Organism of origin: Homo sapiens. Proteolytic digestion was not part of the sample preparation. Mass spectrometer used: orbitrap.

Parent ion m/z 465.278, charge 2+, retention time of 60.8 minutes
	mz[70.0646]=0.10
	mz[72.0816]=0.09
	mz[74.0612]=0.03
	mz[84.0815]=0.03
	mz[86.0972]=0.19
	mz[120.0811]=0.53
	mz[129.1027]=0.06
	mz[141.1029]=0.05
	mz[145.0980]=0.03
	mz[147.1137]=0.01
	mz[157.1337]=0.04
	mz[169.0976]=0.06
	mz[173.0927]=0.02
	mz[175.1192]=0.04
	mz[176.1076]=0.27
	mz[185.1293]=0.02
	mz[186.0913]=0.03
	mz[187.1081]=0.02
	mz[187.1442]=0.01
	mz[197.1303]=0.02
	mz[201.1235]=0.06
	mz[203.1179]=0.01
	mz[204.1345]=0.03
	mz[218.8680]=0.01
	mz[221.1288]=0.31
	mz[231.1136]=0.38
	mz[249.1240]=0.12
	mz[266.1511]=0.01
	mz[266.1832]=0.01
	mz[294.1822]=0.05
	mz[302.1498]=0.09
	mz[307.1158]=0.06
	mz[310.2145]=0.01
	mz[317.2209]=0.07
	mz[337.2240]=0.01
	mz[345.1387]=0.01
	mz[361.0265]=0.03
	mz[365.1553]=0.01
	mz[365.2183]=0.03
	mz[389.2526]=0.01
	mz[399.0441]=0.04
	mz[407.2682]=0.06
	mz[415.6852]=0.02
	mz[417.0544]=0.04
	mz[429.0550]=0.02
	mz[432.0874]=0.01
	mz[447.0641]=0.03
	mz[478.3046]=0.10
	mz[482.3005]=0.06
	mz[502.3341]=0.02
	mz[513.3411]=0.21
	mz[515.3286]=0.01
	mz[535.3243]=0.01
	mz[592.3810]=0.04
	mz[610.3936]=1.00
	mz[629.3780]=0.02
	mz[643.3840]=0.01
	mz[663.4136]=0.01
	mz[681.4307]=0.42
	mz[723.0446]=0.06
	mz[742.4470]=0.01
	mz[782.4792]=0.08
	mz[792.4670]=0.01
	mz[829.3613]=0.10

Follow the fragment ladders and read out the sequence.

A precursor at m/z 465.278 with charge 2+ means a neutral mass of 928.541 Da.

y ladder, starting at 19.018 for water plus a proton, read from the C-terminus:
y1 147.1137: +128.0959 = K
y2 204.1345: +57.0208 = G
y3 317.2209: +113.0864 = L/I
y5 513.3411: +196.1202 = a gap (could be P + V, in either order)
y6 610.3936: +97.0525 = P
y7 681.4307: +71.0371 = A
y8 782.4792: +101.0485 = T
Last y ion to MH+: 147.07 = F

What the steps support is FTAP{196.1202}LGK; they leave the rest open. Mass does not tell L from I, so L stands for either.

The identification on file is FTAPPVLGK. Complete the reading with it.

PV weighs 196.121, for the gap of 196.1202.
Calculated mass 928.538 Da; observed 928.541 Da.

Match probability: 99%
Annotation: 610.3936: y6 | 120.0811: imm(F) | 681.4307: y7 | 231.1136: b2-18 | 221.1288: a2 | 513.3411: y5 | 86.0972: imm(L/I) | 249.1240: b2 | 70.0646: imm(P) | 302.1498: b3-18 | 72.0816: imm(V) | 782.4792: y8 | 317.2209: y3 | 129.1027: y1-18 | 169.0976: internal-AP | 407.2682: internal-PPVL | 141.1029: internal-AP-28 | 294.1822: internal-PPV | 84.0815: imm(K-17) | 365.2183: internal-APPV | 74.0612: imm(T) | 204.1345: y2 | 145.0980: internal-TA-28 | 173.0927: internal-TA | 197.1303: internal-PV | 187.1081: y2-17 | 266.1511: internal-APP | 310.2145: internal-PVL | 147.1137: y1